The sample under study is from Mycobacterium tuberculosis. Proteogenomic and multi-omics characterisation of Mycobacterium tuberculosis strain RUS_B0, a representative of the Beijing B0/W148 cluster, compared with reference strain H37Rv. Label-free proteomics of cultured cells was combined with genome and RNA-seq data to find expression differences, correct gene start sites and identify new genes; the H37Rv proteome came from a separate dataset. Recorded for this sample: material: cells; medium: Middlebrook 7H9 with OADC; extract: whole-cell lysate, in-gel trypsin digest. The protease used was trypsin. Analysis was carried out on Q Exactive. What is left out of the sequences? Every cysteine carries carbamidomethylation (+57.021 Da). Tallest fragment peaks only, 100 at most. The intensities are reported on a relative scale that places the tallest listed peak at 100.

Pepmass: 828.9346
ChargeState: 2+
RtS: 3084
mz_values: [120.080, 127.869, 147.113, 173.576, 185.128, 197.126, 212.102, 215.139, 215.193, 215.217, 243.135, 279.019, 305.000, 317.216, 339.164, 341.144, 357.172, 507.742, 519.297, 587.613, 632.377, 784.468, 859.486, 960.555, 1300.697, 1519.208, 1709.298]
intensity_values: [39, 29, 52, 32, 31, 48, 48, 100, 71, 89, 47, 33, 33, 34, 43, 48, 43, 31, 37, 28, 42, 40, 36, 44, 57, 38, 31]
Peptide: ELNPNETQVLAMAVK
Estimated probability: 0.99
Elemental formula: C71H121N19O24S
Bond coverage: 7 of 14
Neutral mass: 1655.855 Da
Order not fixed by the main ion series: E1-L2, P4-E6, T7-V9, A11-M12, A13-V14
Identified fragments:
147.113  y1
317.216  y3
519.297  y5
632.377  y6
960.555  y9
1300.697  y12
243.135  b2
357.172  b3
339.164  b3-H2O
215.139  a2
185.128  internal LA
212.102  internal NP
341.144  internal PNE